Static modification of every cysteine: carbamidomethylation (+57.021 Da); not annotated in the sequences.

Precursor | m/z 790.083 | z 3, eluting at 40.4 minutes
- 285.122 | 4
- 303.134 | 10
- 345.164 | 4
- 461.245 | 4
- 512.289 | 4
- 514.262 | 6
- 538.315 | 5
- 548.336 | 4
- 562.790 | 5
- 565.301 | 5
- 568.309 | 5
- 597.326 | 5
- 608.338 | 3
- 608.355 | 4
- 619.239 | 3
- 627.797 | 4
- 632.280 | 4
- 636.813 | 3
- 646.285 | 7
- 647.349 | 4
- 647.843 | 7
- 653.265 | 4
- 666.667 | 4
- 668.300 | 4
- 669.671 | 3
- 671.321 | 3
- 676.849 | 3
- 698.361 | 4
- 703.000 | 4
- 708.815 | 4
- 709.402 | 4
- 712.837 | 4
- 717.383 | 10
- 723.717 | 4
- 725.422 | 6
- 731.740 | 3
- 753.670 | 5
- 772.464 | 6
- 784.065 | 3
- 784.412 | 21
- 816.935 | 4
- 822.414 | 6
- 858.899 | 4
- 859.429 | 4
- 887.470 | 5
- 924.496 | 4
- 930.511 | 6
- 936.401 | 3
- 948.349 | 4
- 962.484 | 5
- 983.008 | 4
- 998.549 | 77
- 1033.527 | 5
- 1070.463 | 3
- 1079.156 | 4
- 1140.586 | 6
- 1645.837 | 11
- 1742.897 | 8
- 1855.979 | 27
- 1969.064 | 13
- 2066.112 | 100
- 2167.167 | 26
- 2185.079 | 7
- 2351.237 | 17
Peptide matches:
- SNTPILVDGKDVMPEVNAVLEK, probability 90%
Formula: C103H174N26O35S | Calculated mass: 2367.2356 Da | Share of listed intensity explained: 56% | Backbone bonds with an ion: 10 of 21 | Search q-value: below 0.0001 | Protein: Glucose-6-phosphate isomerase (pgi, P0A6T2) | Protein's organism: Escherichia coli | Neutral mass: 2367.227 Da | Residues whose order the peaks leave open: S1-N2, D8-D11, P14-E15, V16-K22
Interpreted peaks: b3-H2O at 285.12; y10^2 at 565.30; b6-H2O at 608.34; b13-H2O^2 at 676.85; b7 at 725.42; y7 at 772.46; p-NH3^3 at 784.41; y15^2 at 822.41; y9 at 998.55; b11 at 1140.59; y16 at 1742.90; y17 at 1855.98; y18 at 1969.06; y19 at 2066.11; y20 at 2167.17

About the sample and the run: Organisms in this study: Saccharomyces cerevisiae and Escherichia coli str. K-12 substr. W3110. Sample details: extract: newly synthesised protein eluate (amino acid-blocked streptavidin beads). enzyme=trypsin. The data come from Bruker Daltonics timsTOF series.